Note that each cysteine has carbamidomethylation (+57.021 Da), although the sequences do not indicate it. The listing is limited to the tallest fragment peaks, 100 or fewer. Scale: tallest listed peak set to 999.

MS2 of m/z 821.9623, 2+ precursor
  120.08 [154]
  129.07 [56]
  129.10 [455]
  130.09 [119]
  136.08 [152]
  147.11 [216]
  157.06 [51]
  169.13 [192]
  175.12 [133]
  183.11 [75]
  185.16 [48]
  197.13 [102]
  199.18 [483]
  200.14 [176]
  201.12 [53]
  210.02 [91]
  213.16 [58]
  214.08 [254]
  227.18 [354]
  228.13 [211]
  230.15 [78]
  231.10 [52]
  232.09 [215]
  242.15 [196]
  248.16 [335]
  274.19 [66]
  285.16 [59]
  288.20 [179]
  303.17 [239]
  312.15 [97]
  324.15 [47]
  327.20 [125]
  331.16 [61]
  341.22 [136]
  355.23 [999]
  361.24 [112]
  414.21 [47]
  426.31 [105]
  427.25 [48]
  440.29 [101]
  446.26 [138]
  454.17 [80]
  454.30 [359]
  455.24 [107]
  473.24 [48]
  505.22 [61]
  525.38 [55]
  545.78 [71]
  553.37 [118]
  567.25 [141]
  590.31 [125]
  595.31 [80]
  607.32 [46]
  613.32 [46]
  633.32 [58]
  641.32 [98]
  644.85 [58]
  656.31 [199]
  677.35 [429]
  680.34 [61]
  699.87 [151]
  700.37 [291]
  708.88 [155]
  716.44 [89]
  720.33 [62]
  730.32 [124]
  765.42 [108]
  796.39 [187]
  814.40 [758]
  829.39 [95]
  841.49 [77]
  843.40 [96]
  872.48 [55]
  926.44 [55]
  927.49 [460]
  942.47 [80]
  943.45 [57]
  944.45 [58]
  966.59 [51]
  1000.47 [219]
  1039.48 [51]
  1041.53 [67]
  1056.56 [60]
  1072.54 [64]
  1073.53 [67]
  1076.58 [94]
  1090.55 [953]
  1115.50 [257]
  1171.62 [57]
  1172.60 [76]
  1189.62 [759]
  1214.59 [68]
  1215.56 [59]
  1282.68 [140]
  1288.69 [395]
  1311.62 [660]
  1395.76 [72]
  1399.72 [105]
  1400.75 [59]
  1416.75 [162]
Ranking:
1. LLQVVYLHSNN[Deamidated]ITK (75%)
2. LLQVVYLHSN[Deamidated]NITK (25%)
From protein: Biglycan (BGN, P21810)
Protein's organism: Homo sapiens
Labelled peaks (first sequence): {"129.10": "y1-18", "130.09": "y1-17", "136.08": "immonium Y", "147.11": "y1", "199.18": "a2", "200.14": "QV-28 internal", "227.18": "b2", "228.13": "QV internal", "230.15": "y2-18", "242.15": "LQ internal", "248.16": "y2", "327.20": "QVV internal", "341.22": "LQV internal", "355.23": "b3", "361.24": "y3", "414.21": "YLH internal", "426.31": "a4", "440.29": "LQVV internal", "454.17": "HSNN[Deamidated] internal", "454.30": "b4", "455.24": "y8-18^2", "525.38": "a5", "545.78": "y9^2", "553.37": "b5", "590.31": "y5", "595.31": "y10^2", "644.85": "y11^2", "677.35": "y6", "699.87": "y12-18^2", "700.37": "y12-17^2", "708.88": "y12^2", "765.42": "y13^2", "796.39": "y7-18", "814.40": "y7", "927.49": "y8", "1072.54": "y9-18", "1073.53": "y9-17", "1090.55": "y9", "1171.62": "y10-18", "1172.60": "y10-17", "1189.62": "y10", "1282.68": "b11", "1288.69": "y11", "1395.76": "b12", "1399.72": "y12-17", "1416.75": "y12"}

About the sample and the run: Sample from Homo sapiens. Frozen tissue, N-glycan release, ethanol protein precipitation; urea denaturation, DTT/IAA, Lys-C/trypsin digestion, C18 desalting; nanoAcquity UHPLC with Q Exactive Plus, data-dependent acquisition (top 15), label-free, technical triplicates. Experimental condition: material: lung tissue; clinical group: lung adenocarcinoma tumor; method: nanoLC-MS/MS, Q Exactive Plus, data-dependent, label-free. Peptides were produced with trypsin as the protease. Precursors were fragmented using HCD.